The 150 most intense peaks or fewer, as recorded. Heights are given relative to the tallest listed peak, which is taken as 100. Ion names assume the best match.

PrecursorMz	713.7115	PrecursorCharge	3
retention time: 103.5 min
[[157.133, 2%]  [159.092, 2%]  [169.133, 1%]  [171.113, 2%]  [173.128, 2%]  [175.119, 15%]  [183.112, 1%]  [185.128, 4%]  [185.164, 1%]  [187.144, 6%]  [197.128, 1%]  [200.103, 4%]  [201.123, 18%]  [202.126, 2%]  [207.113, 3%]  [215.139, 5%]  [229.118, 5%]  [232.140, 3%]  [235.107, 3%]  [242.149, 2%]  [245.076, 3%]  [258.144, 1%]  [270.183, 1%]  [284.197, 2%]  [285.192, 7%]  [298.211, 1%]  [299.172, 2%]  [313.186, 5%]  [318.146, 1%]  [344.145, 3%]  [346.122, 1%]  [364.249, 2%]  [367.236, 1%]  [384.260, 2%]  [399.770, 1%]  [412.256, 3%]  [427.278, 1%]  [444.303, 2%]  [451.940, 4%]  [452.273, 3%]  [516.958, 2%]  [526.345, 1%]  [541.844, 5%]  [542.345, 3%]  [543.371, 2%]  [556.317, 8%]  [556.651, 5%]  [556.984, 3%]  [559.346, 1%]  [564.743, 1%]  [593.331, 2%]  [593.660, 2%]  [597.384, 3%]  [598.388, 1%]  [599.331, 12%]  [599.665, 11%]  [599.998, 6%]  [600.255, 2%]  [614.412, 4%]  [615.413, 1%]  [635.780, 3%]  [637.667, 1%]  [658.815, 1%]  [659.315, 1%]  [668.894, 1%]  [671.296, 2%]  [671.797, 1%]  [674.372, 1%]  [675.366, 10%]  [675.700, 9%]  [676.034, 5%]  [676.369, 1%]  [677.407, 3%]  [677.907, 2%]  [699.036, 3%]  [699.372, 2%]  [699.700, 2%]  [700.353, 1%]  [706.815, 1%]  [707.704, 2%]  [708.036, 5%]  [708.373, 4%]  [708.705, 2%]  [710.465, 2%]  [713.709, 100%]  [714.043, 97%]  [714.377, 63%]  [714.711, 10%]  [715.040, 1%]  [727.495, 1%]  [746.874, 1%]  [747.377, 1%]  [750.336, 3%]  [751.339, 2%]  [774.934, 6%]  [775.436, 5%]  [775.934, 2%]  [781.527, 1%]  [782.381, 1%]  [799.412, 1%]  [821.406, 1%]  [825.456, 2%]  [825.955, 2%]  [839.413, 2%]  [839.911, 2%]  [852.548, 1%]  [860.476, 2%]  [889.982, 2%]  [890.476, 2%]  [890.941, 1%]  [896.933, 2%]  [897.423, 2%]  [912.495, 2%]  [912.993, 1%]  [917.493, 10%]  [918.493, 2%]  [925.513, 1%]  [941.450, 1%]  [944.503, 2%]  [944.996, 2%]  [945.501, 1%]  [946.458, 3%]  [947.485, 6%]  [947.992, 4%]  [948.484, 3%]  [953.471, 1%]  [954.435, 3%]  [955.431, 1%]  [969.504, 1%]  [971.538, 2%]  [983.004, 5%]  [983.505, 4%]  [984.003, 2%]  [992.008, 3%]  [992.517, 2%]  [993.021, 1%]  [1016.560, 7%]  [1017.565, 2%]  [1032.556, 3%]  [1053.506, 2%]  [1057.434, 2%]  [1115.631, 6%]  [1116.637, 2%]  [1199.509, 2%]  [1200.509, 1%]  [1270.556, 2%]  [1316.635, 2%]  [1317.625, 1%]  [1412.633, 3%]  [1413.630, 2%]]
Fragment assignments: 175.119 (y(1) +R); 444.303 (y(3) +LR); 543.371 (y(4) +V); 614.412 (y(5) +A); 727.495 (y(6) +L); 364.249 (y(6)++); 399.770 (y(7)++ +A); 541.844 (y(11)++); 677.407 (y(13)++ +RD); 599.331 (y(17)+++); 675.366 (y(19)+++ +ID); 229.118 (b(2) +DI); 344.145 (b(3) +D); 671.296 (b(6) +ETP); 1057.434 (b(9) +DRD); 564.743 (b(10)++ +A); 1199.509 (b(11) +A); 600.255 (b(11)++); 1270.556 (b(12) +A); 635.780 (b(12)++); 1412.633 (b(14) +AA); 706.815 (b(14)++); 983.004 (b(19)++); 427.278 (y(3)-NH3); 526.345 (y(4)-NH3); 597.384 (y(5)-NH3); 710.465 (y(6)-NH3); 852.548 (y(8)-NH3); 668.894 (y(13)-NH3++); 774.934 (y(15)-NH3++); 825.456 (y(16)-NH3++); 889.982 (y(17)-NH3++); 947.485 (y(18)-NH3++); 839.413 (b(17)-H2O++); 201.123 (a(2)); 707.704 (parent-H2O+++); 708.036 (parent-NH3+++); 713.709 (parent+++); 284.197 (internal LAV); 346.122 (internal DET); 202.126 (a(2) isotope); 542.345 (y(11)++ isotope); 598.388 (y(5)-NH3 isotope); 599.665 (y(17)+++ isotope); 599.998 (y(17)+++ 2nd isotope); 615.413 (y(5) isotope); 675.700 (y(19)+++ isotope); 676.034 (y(19)+++ 2nd isotope); 676.369 (y(19)+++ 3rd isotope); 677.907 (y(13)++ isotope); 708.373 (parent-NH3+++ isotope); 708.705 (parent-NH3+++ 2nd isotope); 714.043 (parent+++ isotope); 714.377 (parent+++ 2nd isotope); 714.711 (parent+++ 3rd isotope); 775.436 (y(15)-NH3++ isotope); 775.934 (y(15)-NH3++ 2nd isotope); 825.955 (y(16)-NH3++ isotope); 839.911 (b(17)-H2O++ isotope); 947.992 (y(18)-NH3++ isotope); 983.505 (b(19)++ isotope); 984.003 (b(19)++ 2nd isotope); 1200.509 (b(11) isotope); 1413.630 (b(14) isotope)
Best match: DIDETPDRDAAAAALAVLRR
Confidence in the match: almost certain
PTMs: none
Molecular formula: C89H151N29O32
Calculated mass: 2138.1080 Da
Precursor mass error: +2.2 ppm
Matched intensity: 70%
Protein: GTP cyclohydrolase FolE2 (folE2, Q5LTR1)
Protein positions: 7-26
Observed mass: 2138.113 Da
Order taken from the database: E4-P6, R8-D9, L18-R19
Likely interfering peptide: AAGIVVGSVDELVAK/2 at m/z 714.41, with 200.103 (b(3)); 313.186 (b(4)); 412.256 (b(5)); 559.346 (y(5)); 674.372 (y(6)); 860.476 (y(8)); 917.493 (y(9)); 1016.560 (y(10)); 1115.631 (y(11))

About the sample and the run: The study's record names Alteromonas macleodii and Ruegeria pomeroyi DSS-3. The sample: strain: DSS-3; material: cells; medium: glucose + acetate. Digestion was done with trypsin. Recorded on Orbitrap Fusion.